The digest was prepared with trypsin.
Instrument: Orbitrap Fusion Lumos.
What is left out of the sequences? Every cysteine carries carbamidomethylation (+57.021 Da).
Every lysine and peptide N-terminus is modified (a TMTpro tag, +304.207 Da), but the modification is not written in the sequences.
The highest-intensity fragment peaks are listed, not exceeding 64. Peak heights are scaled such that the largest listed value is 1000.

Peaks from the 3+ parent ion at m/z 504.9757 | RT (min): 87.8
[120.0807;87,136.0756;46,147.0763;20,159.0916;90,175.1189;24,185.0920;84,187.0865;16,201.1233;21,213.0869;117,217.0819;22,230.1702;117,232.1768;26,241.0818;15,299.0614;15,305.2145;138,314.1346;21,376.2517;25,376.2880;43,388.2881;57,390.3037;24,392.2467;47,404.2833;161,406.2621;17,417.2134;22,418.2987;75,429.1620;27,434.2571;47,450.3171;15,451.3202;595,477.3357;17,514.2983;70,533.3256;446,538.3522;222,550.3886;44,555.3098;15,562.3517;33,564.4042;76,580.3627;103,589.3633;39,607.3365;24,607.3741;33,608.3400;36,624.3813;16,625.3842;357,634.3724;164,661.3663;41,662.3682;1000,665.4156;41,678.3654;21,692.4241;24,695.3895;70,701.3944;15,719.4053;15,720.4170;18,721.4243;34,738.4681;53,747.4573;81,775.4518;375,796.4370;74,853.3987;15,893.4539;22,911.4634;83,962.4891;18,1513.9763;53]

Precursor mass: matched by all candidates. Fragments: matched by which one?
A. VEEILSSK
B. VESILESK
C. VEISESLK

(A)

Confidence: secure
What each peak is: y1 = 451.3202 | y2 = 538.3522 | y3 = 625.3842 | y4 = 738.4681 | b1 = 404.2833 | b2 = 533.3256 | b3 = 662.3682 | b4 = 775.4518 | y3-H2O = 607.3741 | a1 = 376.2880 | a3 = 634.3724 | a4 = 747.4573 | int. LS = 201.1233 | cleaved tag = 305.2145